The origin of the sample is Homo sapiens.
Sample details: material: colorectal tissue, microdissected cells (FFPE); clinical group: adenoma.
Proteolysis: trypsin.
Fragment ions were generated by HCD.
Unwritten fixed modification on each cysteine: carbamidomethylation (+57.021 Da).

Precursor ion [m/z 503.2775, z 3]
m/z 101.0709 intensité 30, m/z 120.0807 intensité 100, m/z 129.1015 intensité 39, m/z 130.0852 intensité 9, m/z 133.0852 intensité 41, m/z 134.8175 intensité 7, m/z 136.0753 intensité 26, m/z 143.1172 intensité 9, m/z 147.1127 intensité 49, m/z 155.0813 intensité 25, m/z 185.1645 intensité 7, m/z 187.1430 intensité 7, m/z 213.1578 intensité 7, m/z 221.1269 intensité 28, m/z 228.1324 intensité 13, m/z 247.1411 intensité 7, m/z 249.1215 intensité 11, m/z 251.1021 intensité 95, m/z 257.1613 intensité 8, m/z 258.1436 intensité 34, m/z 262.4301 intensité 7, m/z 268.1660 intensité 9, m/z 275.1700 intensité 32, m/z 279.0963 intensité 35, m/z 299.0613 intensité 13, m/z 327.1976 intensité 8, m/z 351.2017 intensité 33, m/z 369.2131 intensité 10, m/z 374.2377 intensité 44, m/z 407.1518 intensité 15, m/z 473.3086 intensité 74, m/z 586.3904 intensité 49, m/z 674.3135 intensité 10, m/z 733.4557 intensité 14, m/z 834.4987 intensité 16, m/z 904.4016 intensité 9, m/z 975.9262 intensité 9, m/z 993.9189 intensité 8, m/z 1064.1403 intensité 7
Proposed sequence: DYQPGITFIVVQK
P(correct): 99%
PTMs: none
Monoisotopic mass: 1506.8082 Da
Precursor error: +1.6 ppm
Source protein: Protein argonaute-2 (AGO2, Q9UKV8)
Residues: 697-709
Neutral mass: 1506.811 Da
Order taken from the database: D1-Y2, P4-I6
Peak assignments: {"imm Q": 101.07, "imm F": 120.08, "y(1)-H2O": 129.10, "y(1)-NH3": 130.09, "imm Y": 136.08, "y(1)": 147.11, "int(PG)": 155.08, "int(IV-CO)": 185.16, "int(IV)": 213.16, "int(TF-CO)": 221.13, "int(VQ)": 228.13, "int(TF)": 249.12, "a(2)": 251.10, "y(2)-H2O": 257.16, "y(2)-NH3": 258.14, "int(PGI)": 268.17, "y(2)": 275.17, "b(2)": 279.10, "int(PGIT)": 369.21, "y(3)": 374.24, "b(3)": 407.15, "y(4)": 473.31, "y(5)": 586.39, "b(6)": 674.31, "y(6)": 733.46, "y(7)": 834.50}